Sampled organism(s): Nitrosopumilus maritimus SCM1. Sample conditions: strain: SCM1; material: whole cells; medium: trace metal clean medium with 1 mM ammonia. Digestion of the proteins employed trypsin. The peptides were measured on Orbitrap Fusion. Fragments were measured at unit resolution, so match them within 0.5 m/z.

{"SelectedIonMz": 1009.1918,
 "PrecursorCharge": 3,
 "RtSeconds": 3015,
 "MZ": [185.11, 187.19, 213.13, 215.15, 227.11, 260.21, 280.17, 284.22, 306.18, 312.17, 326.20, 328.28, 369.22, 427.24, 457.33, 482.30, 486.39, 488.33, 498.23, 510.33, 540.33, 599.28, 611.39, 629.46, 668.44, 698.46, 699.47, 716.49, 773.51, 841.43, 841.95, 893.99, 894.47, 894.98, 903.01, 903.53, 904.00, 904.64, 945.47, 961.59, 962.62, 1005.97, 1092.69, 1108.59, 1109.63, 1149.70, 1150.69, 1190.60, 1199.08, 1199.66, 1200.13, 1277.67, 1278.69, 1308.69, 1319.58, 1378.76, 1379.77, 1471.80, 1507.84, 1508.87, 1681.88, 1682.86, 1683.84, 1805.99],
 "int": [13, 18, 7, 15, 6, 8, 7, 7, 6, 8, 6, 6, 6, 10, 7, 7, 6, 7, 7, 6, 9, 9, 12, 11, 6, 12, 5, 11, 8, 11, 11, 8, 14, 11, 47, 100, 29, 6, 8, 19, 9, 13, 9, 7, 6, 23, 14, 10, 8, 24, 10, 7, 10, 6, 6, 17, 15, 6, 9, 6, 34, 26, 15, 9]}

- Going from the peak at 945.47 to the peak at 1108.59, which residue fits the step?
  The observed gap, 163.12, agrees with the residue mass of tyrosine (Y), 163.06.

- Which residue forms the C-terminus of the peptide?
  It is lysine (K).

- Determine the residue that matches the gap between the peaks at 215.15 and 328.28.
  It works out to 113.13, which fits leucine or isoleucine (L/I) (residue mass 113.08).

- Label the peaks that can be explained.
  284.22 [y2 +HK]; 611.39 [y5 +VEV]; 306.18 [y5 2+]; 668.44 [y6 +G]; 945.47 [y8 +NY]; 1108.59 [y9 +Y]; 1308.69 [y11 +EA]; 1471.80 [y12 +Y]; 1681.88 [y14 +PI]; 841.43 [y14 2+]; 215.15 [b2 +TL]; 328.28 [b3 +L]; 457.33 [b4 +E]; 629.46 [b6 +TA]; 540.33 [b5-H2O]; 187.19 [a2]; 698.46 [a7]; 1190.60 [y21-NH3 2+ or y21-H2O 2+]; 1109.63 [y9 13C]; 1682.86 [y14 13C]

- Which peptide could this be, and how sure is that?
  TLLETAPITFGTVPIYEAYNYGVEVHK
Match confidence: 99%
Next best: none

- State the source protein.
  Phosphomethylpyrimidine synthase (Nmar_0543, A9A226), residues 111 to 137.

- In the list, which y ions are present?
  y2, y5, y6, y8, y9, y11, y12 and y14.

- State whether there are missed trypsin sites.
  None were missed.